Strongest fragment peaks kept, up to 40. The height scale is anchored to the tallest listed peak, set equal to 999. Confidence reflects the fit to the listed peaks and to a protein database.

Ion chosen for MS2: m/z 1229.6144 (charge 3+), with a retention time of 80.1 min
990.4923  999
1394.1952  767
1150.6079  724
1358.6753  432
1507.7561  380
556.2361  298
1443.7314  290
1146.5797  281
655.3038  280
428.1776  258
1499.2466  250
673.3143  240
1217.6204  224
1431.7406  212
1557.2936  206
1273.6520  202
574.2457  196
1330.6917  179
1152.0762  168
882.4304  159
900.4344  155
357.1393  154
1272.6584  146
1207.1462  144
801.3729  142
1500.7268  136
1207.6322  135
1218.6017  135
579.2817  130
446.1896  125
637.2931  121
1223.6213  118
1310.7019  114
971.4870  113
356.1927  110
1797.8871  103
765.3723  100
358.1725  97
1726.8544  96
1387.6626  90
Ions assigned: {"QVQ internal": 356.1927, "b_4-18": 357.1393, "TGAQ internal": 358.1725, "b_5-18": 428.1776, "b_5": 446.1896, "b_6-18": 556.2361, "b_6": 574.2457, "y_5": 579.2817, "b_7-18": 655.3038, "b_7": 673.3143, "y_7": 765.3723, "b_8": 801.3729, "b_9-18": 882.4304, "b_9": 900.4344, "b_10": 971.4870, "y_9": 990.4923, "y_11": 1146.5797, "y_22^2": 1150.6079, "y_23^2": 1207.1462, "y_12": 1217.6204, "parent-18^3": 1223.6213, "y_24^2": 1272.6584, "y_13": 1330.6917, "y_26^2": 1358.6753, "b_14": 1387.6626, "y_27^2": 1394.1952, "y_14": 1431.7406, "y_28^2": 1443.7314, "y_29-17^2": 1499.2466, "y_29^2": 1507.7561, "y_30^2": 1557.2936, "y_34-18^2": 1726.8544}
Peptide call: ESTGAQVQVAGDMLPNSTERAITIAGVPQSVTECVK
P(correct): 90%
Intensity explained: 88%
Cleavages seen: 16 of 35
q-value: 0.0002
Organism: Homo sapiens

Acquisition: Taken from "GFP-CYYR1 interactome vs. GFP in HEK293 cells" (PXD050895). Sample from Homo sapiens. Sample conditions: strain: HEK293; material: cell lysate; extract: GFP-Trap affinity pull-down. The peptides come from proteins digested with trypsin. The measurements used Q Exactive HF-X as the mass spectrometer and HCD for fragmentation.